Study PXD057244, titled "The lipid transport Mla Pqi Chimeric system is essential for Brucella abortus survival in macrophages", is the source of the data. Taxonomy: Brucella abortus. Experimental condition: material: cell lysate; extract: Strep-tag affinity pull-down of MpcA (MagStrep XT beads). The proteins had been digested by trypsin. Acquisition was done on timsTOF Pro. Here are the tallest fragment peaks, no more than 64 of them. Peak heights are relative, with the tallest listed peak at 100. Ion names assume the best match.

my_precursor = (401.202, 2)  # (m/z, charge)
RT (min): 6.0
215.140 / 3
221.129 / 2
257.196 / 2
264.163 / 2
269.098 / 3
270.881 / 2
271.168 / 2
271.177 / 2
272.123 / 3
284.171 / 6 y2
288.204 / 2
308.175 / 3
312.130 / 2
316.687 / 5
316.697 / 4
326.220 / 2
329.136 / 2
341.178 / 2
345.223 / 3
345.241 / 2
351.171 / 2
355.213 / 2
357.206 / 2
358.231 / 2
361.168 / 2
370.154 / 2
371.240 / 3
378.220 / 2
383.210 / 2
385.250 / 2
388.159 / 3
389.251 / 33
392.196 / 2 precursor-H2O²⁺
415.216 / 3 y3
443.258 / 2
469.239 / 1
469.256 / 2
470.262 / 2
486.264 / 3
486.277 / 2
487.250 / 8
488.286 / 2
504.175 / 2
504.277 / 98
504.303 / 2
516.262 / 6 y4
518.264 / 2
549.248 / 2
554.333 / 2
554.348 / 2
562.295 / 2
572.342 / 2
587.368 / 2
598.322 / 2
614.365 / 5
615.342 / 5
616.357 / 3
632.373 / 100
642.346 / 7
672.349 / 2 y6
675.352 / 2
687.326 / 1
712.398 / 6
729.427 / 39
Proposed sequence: EGVTMHK
Reliability: 90%
Theoretical neutral mass: 800.3851 Da | Explained intensity: 5% | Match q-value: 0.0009 | Source protein: Acyl-[acyl-carrier-protein]--UDP-N-acetylglucosamine O-acyltransferase (lpxA, P0C110) | Location: 92-98 | Species: Brucella abortus | Observed mass: 800.389 Da
Further peaks fit a co-eluting peptide: APKDTLR (2+), giving y2 288.204, y3 389.251, y4 504.277, y5 632.373, y6 729.427